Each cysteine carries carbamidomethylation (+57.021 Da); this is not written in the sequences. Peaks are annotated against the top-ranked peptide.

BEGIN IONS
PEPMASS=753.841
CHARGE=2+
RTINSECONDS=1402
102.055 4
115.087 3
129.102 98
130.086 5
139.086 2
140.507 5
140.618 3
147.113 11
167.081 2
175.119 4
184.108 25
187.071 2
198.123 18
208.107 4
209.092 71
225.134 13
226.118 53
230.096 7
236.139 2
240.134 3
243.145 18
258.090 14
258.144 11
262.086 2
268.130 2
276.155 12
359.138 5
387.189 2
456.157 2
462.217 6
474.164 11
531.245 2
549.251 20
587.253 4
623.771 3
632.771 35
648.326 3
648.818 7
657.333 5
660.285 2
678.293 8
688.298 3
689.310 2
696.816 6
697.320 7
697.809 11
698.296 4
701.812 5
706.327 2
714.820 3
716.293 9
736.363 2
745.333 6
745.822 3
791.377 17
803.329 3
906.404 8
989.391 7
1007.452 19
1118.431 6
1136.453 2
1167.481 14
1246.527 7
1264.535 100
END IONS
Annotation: y1 +K at 147.113, y2 +E at 276.155, y4 +GE at 462.217, y5 +S at 549.251, y6 +E at 678.293, y7 +L at 791.377, y8 +D at 906.404, y9 +T at 1007.452, y10 +C at 1167.481, y11 +P at 1264.535, y11(2+) at 632.771, y12(2+) +K at 696.816, b2 +NK at 243.145, y1-H2O at 129.102, y1-NH3 at 130.086, y2-H2O at 258.144, y3-H2O at 387.189, y5-H2O at 531.245, y6-H2O at 660.285, y11-H2O at 1246.527, y11-H2O(2+) at 623.771, y12-NH3(2+) at 688.298, b2-H2O at 225.134, b2-NH3 at 226.118, b6-H2O at 698.296, precursor-NH3(2+) at 745.333, int. GE at 187.071, int. PC-CO at 230.096, int. PC at 258.090, int. CT at 262.086, int. PCT at 359.138, int. PCTD at 474.164, int. PCTDL at 587.253, int. PCTDLE at 716.293, imm(E) at 102.055, y12(2+) isotope at 697.320
Best candidate: NKPCTDLESGEEK [0.99]
PTMs: only the fixed ones; Chemical formula: C60H99N17O26S; Calculated monoisotopic mass: 1505.6668 Da; Backbone bonds with an ion: 11 of 12; Protein match: N-acetylneuraminate (7)9-O-acetyltransferase (CASD1, Q96PB1); Organism: Homo sapiens

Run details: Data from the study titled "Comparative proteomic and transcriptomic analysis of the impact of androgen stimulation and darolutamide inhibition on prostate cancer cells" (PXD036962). The sample was prepared from Homo sapiens. Conditions of this sample: strain: VCaP; material: prostate cancer cell line. The protease here was trypsin. Spectra from Q Exactive Plus, fragmentation method HCD.